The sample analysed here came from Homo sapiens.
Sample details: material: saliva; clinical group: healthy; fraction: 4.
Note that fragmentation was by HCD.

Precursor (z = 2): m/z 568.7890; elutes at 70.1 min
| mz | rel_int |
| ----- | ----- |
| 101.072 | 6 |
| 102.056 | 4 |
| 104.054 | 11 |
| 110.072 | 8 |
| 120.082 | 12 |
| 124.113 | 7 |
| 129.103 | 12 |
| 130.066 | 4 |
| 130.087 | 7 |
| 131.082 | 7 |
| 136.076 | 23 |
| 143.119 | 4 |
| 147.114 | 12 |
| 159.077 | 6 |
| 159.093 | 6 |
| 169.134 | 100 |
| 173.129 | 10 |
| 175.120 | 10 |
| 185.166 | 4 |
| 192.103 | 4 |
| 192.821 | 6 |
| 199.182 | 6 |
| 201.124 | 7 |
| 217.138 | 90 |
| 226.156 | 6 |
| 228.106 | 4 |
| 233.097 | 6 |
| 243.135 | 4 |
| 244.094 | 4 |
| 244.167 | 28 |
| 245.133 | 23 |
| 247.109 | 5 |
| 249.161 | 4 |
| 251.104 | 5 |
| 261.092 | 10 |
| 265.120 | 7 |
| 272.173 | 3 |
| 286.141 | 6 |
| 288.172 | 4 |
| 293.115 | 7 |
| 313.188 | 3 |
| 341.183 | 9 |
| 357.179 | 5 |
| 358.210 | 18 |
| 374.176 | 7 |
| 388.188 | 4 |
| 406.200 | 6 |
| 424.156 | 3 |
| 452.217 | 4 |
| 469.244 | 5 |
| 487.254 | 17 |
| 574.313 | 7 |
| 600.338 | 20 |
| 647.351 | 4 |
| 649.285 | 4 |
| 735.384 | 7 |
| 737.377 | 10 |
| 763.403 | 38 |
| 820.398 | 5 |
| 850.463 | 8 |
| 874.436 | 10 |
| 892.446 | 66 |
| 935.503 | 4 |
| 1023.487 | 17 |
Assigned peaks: imm(E) at 102.06; imm(M) at 104.05; y1-H2O+ at 129.10; y1-NH3+ at 130.09; imm(Y) at 136.08; y1+ at 147.11; a2+ at 217.14; y2-H2O+ at 226.16; int ME-CO at 233.10; int LE at 243.14; int EN at 244.09; y2+ at 244.17; b2+ at 245.13; int ME at 261.09; int EY-CO at 265.12; int EY at 293.12; y3-NH3+ at 341.18; int LEN at 357.18; y3+ at 358.21; b3+ at 374.18; int EYL-H2O at 388.19; int EYL at 406.20; int MEY at 424.16; y4-H2O+ at 469.24; y4+ at 487.25; y5+ at 600.34; y6+ at 763.40; y7-H2O+ at 874.44; y7+ at 892.45; y8+ at 1023.49
Candidates, best first:
  LMEYLENPK	99%
Molecular formula: C51H81N11O16S
Calculated monoisotopic mass: 1135.5583 Da
Precursor mass error: +4.5 ppm
Explained intensity: 62%
Order not shown by the fragments: none